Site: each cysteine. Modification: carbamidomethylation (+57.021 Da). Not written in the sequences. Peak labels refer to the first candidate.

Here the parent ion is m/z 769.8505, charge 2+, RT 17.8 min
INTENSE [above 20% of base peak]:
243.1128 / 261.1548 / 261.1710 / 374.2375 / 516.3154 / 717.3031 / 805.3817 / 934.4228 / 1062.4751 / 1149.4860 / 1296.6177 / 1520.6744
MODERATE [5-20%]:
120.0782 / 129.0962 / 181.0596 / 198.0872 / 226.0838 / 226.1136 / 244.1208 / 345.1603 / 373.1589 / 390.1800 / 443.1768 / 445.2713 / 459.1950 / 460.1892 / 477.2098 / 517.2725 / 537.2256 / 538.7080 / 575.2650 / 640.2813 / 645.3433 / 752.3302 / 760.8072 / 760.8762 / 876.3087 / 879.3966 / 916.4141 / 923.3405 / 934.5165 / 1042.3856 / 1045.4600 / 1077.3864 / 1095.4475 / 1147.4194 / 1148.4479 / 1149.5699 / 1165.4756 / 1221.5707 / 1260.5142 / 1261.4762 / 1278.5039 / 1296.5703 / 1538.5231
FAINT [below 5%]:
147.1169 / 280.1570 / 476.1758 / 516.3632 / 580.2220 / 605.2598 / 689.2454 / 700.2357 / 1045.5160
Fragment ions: y2+ +NK at 261.15, y3+ +I at 374.24, y4+ +A at 445.27, y5+ +A at 516.32, y7+ +CE at 805.38, y8+ +E at 934.42, y9+ +Q at 1062.48, y10++ +S at 575.27, y11+ +F at 1296.57, b2+ +QN at 243.11, b3+ +F at 390.18, b4+ +S at 477.21, b5+ +Q at 605.26, b10+ at 1165.48, y8-H2O+ at 916.41, y9-NH3+ at 1045.46, y11-NH3++ at 640.28, b2-NH3+ at 226.08, b4-H2O+ at 459.20, b4-NH3+ at 460.19, b9-NH3+ at 1077.39, b10-NH3+ at 1148.45, b11-H2O+ at 1260.51, imm(F) at 120.08
Putative IDs:
1) QNFSQECEAAINK (prob. 99%)
PTMs: only the fixed ones; Elemental formula: C63H99N19O24S; Theoretical neutral mass: 1537.6831 Da; Mass error: +2.2 ppm; Cleavages seen: 9 of 12; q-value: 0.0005; From protein: Ferritin-like protein (X801_05009, A0A1S8WX80); Measured neutral mass: 1537.686 Da; Order not shown by the fragments: Q1-N2, C7-E8, N12-K13

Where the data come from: Derived from Opisthorchis viverrini. Experimental condition: material: extracellular vesicles pelleting at 15,000 g (microvesicles); extract: EV cargo (luminal) proteins. enzyme=trypsin. Instrument: TripleTOF 6600.